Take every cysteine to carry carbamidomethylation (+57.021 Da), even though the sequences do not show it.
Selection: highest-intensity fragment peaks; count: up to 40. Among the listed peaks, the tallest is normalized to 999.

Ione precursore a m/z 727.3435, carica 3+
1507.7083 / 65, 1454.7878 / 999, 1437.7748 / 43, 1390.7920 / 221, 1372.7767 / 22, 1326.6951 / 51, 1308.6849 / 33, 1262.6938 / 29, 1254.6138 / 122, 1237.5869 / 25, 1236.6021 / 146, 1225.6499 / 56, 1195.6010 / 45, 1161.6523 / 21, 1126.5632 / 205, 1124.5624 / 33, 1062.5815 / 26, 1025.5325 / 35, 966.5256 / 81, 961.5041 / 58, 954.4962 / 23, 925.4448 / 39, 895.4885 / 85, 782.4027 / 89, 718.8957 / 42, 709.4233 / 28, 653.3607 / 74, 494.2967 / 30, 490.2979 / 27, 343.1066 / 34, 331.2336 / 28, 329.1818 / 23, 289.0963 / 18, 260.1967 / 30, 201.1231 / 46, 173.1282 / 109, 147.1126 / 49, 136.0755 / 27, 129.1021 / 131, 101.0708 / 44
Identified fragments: 147.1126 = y1, 925.4448 = y8, 1507.7083 = y14, 129.1021 = y1-H2O, 1237.5869 = b12-H2O, 101.0708 = imm Q
Leading candidate: STEVQQPPSDSVSSLCFSPK [toss-up]

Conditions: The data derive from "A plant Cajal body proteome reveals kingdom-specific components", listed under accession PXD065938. The sample was prepared from Nicotiana benthamiana. Conditions of this sample: material: leaf nuclear fractions and isolated Cajal bodies; extract: fluorescence-activated sorted nuclei and particles, crosslink reversed; method: label-free, Orbitrap Exploris 480, top20 HCD; pooled peak list. Digestion protease: trypsin. The peak lists were processed by MaxQuant, which moves fragments of known charge to their 1+ m/z.